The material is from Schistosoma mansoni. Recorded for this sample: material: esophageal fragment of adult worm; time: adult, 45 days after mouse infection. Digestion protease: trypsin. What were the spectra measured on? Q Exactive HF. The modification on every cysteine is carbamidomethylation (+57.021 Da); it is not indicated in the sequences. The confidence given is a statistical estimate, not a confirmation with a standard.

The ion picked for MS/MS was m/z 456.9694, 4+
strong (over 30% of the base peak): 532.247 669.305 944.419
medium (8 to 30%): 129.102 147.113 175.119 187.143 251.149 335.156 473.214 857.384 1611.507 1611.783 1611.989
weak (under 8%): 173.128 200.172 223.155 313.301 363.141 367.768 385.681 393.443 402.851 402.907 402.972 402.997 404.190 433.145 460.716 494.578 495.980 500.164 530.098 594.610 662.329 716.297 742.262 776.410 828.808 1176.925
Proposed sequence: NTNHLSTISSTHQNDR
Est. probability: 90%
Runners-up: none
Mods: none; Formula: C72H117N27O29; Cleavages seen: 7 of 15; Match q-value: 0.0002; Protein: Arrestin_C domain-containing protein (A0A3Q0KKE8); Residues: 4-19; Protein's organism: Schistosoma mansoni
Peak annotations: y_1 (175.119), internal HL-CO (223.155), internal HL (251.149), y_5++ (335.156), y_6++ (385.681), y_3 (404.190), y_4 (532.247), y_5 (669.305), y_7 (857.384), y_8 (944.419)